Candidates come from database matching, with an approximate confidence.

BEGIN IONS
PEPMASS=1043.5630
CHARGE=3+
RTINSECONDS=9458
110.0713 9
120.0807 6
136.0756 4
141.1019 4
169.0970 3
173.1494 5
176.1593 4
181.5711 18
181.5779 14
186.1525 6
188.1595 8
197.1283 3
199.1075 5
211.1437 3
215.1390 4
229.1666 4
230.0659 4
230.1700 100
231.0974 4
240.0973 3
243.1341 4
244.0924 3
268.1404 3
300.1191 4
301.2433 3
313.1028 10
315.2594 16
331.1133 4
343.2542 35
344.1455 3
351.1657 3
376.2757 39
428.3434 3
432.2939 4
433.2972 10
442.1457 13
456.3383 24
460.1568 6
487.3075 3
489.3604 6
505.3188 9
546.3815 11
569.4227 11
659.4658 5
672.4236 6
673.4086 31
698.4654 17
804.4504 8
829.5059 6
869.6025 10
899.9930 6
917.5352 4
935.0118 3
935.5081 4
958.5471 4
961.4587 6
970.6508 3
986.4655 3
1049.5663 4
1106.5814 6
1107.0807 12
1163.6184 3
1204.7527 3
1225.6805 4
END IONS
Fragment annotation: 230.1700 (whole tag) | 315.2594 (a1) | 343.2542 (b1) | 344.1455 (int IDD) | 376.2757 (y1) | 428.3434 (a2) | 456.3383 (b2) | 487.3075 (y2-H2O) | 505.3188 (y2) | 569.4227 (b3) | 673.4086 (y4) | 698.4654 (b4) | 804.4504 (y5) | 829.5059 (b5) | 917.5352 (y6) | 935.0118 (b14²⁺) | 935.5081 (b14²⁺ isotope) | 958.5471 (b6) | 1106.5814 (b17²⁺) | 1107.0807 (b17²⁺ isotope) | 1225.6805 (b8-NH3)
First choice: (tmt)-LLIEMEQRLEQGQAIDDLMPAQ(deam)K(tmt), fairly high, 90%
Modifications: a TMT 6/10/11-plex tag on the N-terminus, deamidation on Q22 and a TMT 6/10/11-plex tag on K23
Elemental formula: C130[13C]8H232N32[15N]2O43S2
Precursor mass error: +0.3 ppm
Share of listed intensity explained: 58%
Protein match: Creatine kinase B-type (Ckb, Q04447)
Protein's organism: Mus musculus
Precursor neutral mass: 3127.667 Da
Order not shown by the fragments: Q7-A14, I15-D17, P20-A21

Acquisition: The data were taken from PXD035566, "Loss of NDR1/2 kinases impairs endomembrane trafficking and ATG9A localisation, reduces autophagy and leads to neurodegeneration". The sample originates from Mus musculus. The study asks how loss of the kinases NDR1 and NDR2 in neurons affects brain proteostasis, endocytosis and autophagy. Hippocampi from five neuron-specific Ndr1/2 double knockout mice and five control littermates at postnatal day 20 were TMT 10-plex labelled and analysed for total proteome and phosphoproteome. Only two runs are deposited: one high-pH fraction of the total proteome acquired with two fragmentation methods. Experimental condition: strain: C57BL/6J background; material: hippocampus; time: postnatal day 20; extract: total proteome (phospho-enrichment flow-through), high-pH reversed-phase fraction; tmt mix: 5 control and 5 Ndr1/2 double knockout hippocampi; fraction: high-pH fraction 4. Protein cleavage by trypsin. MS2 spectra: HCD, acquired on Orbitrap Eclipse.